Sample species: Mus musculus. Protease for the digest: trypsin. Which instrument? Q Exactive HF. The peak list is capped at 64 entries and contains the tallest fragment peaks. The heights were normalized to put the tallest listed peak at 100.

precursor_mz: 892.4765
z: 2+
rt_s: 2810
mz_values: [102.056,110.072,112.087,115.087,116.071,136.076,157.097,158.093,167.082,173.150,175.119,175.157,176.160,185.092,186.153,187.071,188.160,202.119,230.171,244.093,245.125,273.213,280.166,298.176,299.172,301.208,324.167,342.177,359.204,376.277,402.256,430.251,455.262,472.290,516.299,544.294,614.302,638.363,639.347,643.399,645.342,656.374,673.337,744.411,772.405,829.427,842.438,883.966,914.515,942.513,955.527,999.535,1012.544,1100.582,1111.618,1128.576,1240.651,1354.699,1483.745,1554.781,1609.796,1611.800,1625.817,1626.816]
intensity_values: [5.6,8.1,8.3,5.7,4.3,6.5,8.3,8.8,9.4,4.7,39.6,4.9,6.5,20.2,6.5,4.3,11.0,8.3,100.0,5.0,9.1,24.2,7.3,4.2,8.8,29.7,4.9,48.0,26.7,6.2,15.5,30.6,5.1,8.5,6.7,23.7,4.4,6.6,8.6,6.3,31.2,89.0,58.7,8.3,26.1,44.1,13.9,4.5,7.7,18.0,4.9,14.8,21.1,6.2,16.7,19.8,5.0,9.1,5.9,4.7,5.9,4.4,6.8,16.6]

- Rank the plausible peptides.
  (tmt)-AENEVGIGEPSLPSR [99%]

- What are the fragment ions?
  * 102.056 = immonium E
* 112.087 = immonium R-NH3
* 157.097 = VG internal
* 158.093 = y1-NH3
* 167.082 = PS-H2O internal
* 175.119 = y1
* 185.092 = PS internal
* 187.071 = GE internal
* 230.171 = cleaved tag
* 244.093 = EN internal
* 245.125 = y2-NH3
* 273.213 = a1
* 280.166 = PSL-H2O internal
* 298.176 = PSL internal
* 301.208 = b1
* 342.177 = y3-NH3
* 359.204 = y3
* 402.256 = a2
* 430.251 = b2
* 455.262 = y4-NH3
* 472.290 = y4
* 516.299 = a3
* 544.294 = b3
* 638.363 = y6-H2O
* 639.347 = y6-NH3
* 645.342 = a4
* 656.374 = y6
* 673.337 = b4
* 744.411 = a5
* 772.405 = b5
* 829.427 = b6
* 842.438 = y8
* 883.966 = prec-NH3++
* 914.515 = a7
* 942.513 = b7
* 955.527 = y9
* 999.535 = b8
* 1012.544 = y10
* 1100.582 = a9
* 1111.618 = y11
* 1128.576 = b9
* 1240.651 = y12
* 1354.699 = y13
* 1483.745 = y14

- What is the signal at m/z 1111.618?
  Peak m/z 1111.618 -> y11: the last 11 residues (VGIGEPSLPSR), charge 1+.

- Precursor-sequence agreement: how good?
  Theoretical m/z 892.4730; mass error +3.9 ppm.

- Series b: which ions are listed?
  b1, b2, b3, b4, b5, b6, b7, b8 and b9.

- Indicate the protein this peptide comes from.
  Titin (Ttn, A2ASS6), residues 20261 to 20275.